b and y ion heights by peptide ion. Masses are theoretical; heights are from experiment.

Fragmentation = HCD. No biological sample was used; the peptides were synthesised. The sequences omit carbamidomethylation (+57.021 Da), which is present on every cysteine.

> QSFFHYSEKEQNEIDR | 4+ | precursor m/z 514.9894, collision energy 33
175.119 789 y1
216.098 70 b2
290.146 689 y2
403.230 999 y3
428.528 10 b10^3
449.198 20 b7^2
452.212 40 y7^2
516.259 320 y8^2
516.574 709 y12^3
532.273 629 y4
565.597 260 y13^3
580.781 120 y9^2
614.620 90 y14^3
624.297 679 y10^2
642.288 60 b10^2
643.631 120 y15^3
646.315 639 y5
705.828 829 y11^2
706.318 639 b11^2
774.374 619 y6
810.357 20 b6
847.892 50 y13^2
903.417 430 y7
1026.432 50 b8
1031.512 100 y8
1160.554 20 y9
1247.586 70 y10

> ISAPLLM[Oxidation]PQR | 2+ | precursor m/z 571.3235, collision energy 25
175.119 10 y1
201.123 50 b2
272.160 20 b3
400.230 110 y3
435.747 999 y7^2
471.266 410 y8^2
482.297 20 b5
514.781 20 y9^2
547.266 80 y4
660.350 80 y5
742.417 20 b7
773.434 40 y6
870.487 280 y7
941.524 60 y8
1028.556 60 y9

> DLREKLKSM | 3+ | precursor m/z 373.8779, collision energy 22
150.058 170 y1
193.113 10 b3^2
229.118 40 b2
237.090 70 y2
239.638 60 y4^2
303.686 60 y5^2
321.682 50 b5^2
365.185 110 y3
368.207 999 y6^2
378.224 50 b6^2
385.219 40 b3
442.272 500 b7^2
446.258 360 y7^2
478.269 250 y4
485.788 370 b8^2
502.800 130 y8^2
514.262 130 b4
606.364 20 y5
642.357 110 b5
755.441 80 b6

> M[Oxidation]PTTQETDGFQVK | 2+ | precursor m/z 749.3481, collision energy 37
147.113 754 y1
245.095 964 b2
246.181 648 y2
346.143 158 b3
374.240 386 y3
447.191 70 b4
521.308 210 y4
575.249 105 b5
578.330 999 y5
675.830 70 y12^2
693.357 386 y6
704.292 88 b6
794.404 614 y7
805.340 35 b7
920.367 18 b8
923.447 543 y8
977.388 158 b9
1051.505 228 y9
1152.553 315 y10
1253.601 228 y11
1350.654 53 y12

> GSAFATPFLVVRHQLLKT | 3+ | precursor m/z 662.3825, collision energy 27
145.061 70 b2
216.098 100 b3
248.160 70 y2
361.245 20 y3
363.166 60 b4
434.203 40 b5
474.329 20 y4
535.251 30 b6
603.888 10 y10^2
677.422 20 y11^2
725.948 719 y12^2
739.446 10 y6
776.472 639 y13^2
811.991 999 y14^2
885.525 509 y15^2
895.547 20 y7
921.043 160 y16^2
994.616 20 y8
1093.684 20 y9

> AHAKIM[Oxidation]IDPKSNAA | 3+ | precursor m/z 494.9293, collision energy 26
161.092 94 y2
209.103 635 b2
275.135 21 y3
280.140 73 b3
294.161 42 y6^2
334.681 52 b6^2
362.167 21 y4
391.223 73 b7^2
408.235 31 b4
448.737 822 b8^2
481.734 21 y9^2
490.262 42 y5
497.263 31 b9^2
521.319 31 b5
538.276 21 y10^2
561.310 94 b10^2
587.315 614 y6
602.324 83 y11^2
604.826 83 b11^2
637.842 999 y12^2
661.848 73 b12^2
668.355 31 b6
697.366 125 b13^2
702.342 83 y7
706.372 94 y13^2
781.439 10 b7
815.426 42 y8
896.466 73 b8
1075.545 10 y10

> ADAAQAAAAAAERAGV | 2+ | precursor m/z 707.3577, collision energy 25
118.086 10 y1
175.108 30 y2
187.071 70 b2
246.145 40 y3
258.108 450 b3
329.146 460 b4
402.246 200 y4
457.204 420 b5
528.241 559 b6
531.289 280 y5
543.289 140 y12^2
578.807 60 y13^2
584.789 140 b13^2
599.278 470 b7
602.326 619 y6
614.326 30 y14^2
620.307 100 b14^2
648.818 70 b15^2
670.315 400 b8
673.363 839 y7
741.353 310 b9
744.400 919 y8
812.390 170 b10
815.437 999 y9
883.427 60 b11
886.474 999 y10
957.511 769 y11
1012.469 30 b12
1085.570 280 y12
1156.607 40 y13
1168.571 40 b13